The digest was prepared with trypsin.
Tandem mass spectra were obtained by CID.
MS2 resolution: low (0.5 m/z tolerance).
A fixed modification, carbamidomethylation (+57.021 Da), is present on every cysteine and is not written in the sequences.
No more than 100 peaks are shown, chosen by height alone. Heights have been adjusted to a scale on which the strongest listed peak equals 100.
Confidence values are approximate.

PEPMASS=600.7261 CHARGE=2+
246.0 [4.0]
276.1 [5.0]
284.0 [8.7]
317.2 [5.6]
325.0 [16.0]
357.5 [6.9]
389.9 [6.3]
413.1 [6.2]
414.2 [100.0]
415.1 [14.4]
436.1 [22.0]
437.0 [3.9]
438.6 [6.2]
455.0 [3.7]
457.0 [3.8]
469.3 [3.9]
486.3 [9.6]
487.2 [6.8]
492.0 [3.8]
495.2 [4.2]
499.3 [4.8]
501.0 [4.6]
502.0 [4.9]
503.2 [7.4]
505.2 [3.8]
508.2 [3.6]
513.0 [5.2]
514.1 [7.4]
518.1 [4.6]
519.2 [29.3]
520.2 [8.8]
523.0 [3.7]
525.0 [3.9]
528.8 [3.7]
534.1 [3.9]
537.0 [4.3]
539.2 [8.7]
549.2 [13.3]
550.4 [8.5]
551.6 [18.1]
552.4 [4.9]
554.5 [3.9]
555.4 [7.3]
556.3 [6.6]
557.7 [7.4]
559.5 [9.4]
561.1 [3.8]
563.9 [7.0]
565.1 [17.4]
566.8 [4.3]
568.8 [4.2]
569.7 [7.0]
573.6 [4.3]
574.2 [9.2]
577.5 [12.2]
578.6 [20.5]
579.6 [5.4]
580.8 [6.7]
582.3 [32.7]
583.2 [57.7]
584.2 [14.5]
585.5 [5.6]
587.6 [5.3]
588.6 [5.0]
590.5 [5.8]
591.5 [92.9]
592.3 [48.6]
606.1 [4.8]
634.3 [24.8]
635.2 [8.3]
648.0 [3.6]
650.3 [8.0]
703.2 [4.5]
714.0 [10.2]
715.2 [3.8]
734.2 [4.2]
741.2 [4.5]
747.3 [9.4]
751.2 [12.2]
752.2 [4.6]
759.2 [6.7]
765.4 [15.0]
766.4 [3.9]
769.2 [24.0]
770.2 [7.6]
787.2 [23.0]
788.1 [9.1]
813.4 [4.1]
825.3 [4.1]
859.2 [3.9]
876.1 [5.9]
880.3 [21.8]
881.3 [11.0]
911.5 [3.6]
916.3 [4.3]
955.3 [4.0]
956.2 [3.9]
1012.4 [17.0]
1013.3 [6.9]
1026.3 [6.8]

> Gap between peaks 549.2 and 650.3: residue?
Between the peaks lies a gap of 101.1, matching threonine (T), for which the residue mass is 101.0.

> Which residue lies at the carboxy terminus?
Arginine (R).

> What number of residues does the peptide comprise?
Peptide length = 9 residues.

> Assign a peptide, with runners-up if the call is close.
CCDDTLCTR
Confidence in the match: 99%
Competing matches: n/a

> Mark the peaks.
276.1	y2
549.2	y4
650.3	y5
765.4	y6
880.3	y7
436.1	b3
1026.3	b8
747.3	y6-H2O or b6-H2O
591.5	parent-H2O²⁺
437.0	b3 iso1
766.4	y6 iso1
881.3	y7 iso1

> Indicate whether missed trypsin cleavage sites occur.
No site was missed.

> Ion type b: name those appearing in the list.
b3 and b8.